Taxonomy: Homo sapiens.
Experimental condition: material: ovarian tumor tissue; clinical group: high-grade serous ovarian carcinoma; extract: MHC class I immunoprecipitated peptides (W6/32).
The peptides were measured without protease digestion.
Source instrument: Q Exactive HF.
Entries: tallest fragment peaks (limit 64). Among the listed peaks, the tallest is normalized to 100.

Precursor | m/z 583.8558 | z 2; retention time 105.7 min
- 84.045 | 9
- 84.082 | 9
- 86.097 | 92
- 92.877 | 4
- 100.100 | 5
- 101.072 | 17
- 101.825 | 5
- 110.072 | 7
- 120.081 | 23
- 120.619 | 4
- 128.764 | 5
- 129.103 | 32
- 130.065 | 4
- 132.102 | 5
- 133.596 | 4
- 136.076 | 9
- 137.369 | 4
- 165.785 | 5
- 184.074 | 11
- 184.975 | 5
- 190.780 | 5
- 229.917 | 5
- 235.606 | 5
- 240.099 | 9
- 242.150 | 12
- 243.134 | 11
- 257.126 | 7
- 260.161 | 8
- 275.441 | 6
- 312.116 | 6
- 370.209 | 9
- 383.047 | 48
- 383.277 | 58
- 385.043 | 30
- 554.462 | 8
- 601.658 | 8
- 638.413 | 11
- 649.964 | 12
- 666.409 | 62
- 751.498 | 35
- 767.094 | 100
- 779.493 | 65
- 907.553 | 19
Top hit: RIIPWIQQL
Assignment confidence: near certain, 99%
Mods: none | Formula: C56H91N15O12 | Monoisotopic mass: 1165.6972 Da | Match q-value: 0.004 | Observed mass: 1165.697 Da | Stretches of unproven order: R1-I3, P4-W5
Explained peaks:
- 84.045 | 9 imm. Q-NH3
- 84.082 | 9 ?
- 86.097 | 92 imm. L/I
- 92.877 | 4 ?
- 100.100 | 5 ?
- 101.072 | 17 imm. Q
- 101.825 | 5 ?
- 110.072 | 7 ?
- 120.081 | 23 ?
- 120.619 | 4 ?
- 128.764 | 5 ?
- 129.103 | 32 ?
- 130.065 | 4 ?
- 132.102 | 5 y_1
- 133.596 | 4 ?
- 136.076 | 9 ?
- 137.369 | 4 ?
- 165.785 | 5 ?
- 184.074 | 11 ?
- 184.975 | 5 ?
- 190.780 | 5 ?
- 229.917 | 5 ?
- 235.606 | 5 ?
- 240.099 | 9 ?
- 242.150 | 12 y_2-H2O
- 243.134 | 11 y_2-NH3
- 257.126 | 7 QQ internal
- 260.161 | 8 y_2
- 275.441 | 6 ?
- 312.116 | 6 ?
- 370.209 | 9 y_3-H2O
- 383.047 | 48 ?
- 383.277 | 58 b_3
- 385.043 | 30 ?
- 554.462 | 8 ?
- 601.658 | 8 ?
- 638.413 | 11 a_5
- 649.964 | 12 ?
- 666.409 | 62 b_5
- 751.498 | 35 a_6
- 767.094 | 100 ?
- 779.493 | 65 b_6
- 907.553 | 19 b_7